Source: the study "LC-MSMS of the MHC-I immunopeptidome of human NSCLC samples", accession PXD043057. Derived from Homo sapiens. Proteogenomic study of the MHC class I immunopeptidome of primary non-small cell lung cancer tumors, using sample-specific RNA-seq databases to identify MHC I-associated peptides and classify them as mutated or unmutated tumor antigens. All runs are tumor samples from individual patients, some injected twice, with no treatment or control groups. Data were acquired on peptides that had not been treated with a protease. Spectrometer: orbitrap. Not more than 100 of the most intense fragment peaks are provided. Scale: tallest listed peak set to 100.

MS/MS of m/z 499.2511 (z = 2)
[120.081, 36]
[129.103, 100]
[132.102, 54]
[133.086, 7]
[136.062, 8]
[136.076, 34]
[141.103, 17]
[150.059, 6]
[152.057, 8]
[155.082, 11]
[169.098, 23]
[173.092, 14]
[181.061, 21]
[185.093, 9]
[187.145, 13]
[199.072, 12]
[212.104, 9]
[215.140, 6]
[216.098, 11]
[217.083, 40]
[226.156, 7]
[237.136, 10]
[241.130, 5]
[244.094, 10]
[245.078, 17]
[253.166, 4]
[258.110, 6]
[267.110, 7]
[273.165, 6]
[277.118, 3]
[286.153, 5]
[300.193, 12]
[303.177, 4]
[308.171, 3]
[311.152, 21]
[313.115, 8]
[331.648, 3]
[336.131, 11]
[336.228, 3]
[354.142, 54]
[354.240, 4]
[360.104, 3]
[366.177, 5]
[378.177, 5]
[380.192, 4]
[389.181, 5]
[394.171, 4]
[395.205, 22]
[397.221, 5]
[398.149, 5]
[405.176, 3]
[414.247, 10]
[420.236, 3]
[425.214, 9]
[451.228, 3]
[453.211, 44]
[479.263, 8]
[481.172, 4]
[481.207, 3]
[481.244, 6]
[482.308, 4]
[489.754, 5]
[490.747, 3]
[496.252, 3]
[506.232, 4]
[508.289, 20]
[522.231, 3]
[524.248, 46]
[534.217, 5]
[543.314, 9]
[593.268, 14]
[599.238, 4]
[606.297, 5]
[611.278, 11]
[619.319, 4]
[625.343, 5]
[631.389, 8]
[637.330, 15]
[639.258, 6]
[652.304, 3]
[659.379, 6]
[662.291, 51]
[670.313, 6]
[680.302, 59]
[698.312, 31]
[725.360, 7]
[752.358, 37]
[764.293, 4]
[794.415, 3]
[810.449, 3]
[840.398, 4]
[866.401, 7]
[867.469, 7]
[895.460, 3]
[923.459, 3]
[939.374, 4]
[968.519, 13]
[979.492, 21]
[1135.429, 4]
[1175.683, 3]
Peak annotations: 132.102 [y1], 300.193 [y3], 217.083 [b2], 354.142 [b3], 453.211 [b4], 524.248 [b5], 611.278 [b6], 698.312 [b7], 866.401 [b9], 199.072 [b2-H2O], 336.131 [b3-H2O], 506.232 [b5-H2O], 593.268 [b6-H2O], 680.302 [b7-H2O], 389.181 [b8-H2O++], 425.214 [a4], 496.252 [a5], 670.313 [a7], 308.171 [HVA internal], 366.177 [EHV internal], 395.205 [HVAS internal]
Candidate: SEHVASSPAL
Chance of being right: 99%
Close rivals: none
Chemical formula: C42H68N12O16; Intensity explained: 36%; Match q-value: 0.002; From protein: Conserved oligomeric Golgi complex subunit 5 (COG5, Q9UP83); Precursor neutral mass: 996.488 Da